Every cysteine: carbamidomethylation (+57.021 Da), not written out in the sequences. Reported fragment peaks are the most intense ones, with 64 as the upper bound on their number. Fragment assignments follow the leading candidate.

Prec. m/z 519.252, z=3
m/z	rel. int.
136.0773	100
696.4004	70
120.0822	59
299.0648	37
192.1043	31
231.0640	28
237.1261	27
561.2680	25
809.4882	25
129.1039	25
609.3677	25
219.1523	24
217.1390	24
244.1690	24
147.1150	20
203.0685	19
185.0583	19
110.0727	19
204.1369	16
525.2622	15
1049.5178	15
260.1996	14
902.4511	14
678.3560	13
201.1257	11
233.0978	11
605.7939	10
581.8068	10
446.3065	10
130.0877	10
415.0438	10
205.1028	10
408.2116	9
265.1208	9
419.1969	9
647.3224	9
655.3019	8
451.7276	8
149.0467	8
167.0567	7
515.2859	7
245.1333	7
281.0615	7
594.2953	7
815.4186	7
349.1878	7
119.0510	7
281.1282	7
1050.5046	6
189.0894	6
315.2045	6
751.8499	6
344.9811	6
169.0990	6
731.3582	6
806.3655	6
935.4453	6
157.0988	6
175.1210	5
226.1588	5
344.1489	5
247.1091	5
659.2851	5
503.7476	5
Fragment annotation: y1+ 147.12, y2+ 204.14, y6+ 594.30, y7+ 731.36, y9+ 935.45, y10++ 503.75, y13++ 655.30, y1-H2O+ 129.10, y1-NH3+ 130.09, a2+ 219.15, H immonium 110.07, F immonium 120.08
Likeliest peptide: VFSTDAGFHFAGDGK, fairly confident
Modifications: none | Formula: C71H98N18O22 | Theoretical neutral mass: 1554.7103 Da | Intensity explained: 21% | Source protein: Integrin beta-1 (ITGB1, P05556) | Taxon: Homo sapiens | Cleavage: one end was not made by the enzyme

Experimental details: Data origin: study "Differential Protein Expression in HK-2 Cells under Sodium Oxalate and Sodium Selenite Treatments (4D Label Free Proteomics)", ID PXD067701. Material from Homo sapiens was analysed. Experimental condition: strain: HK-2; material: cells. Enzyme: trypsin. Recorded with HCD fragmentation (instrument: Q Exactive).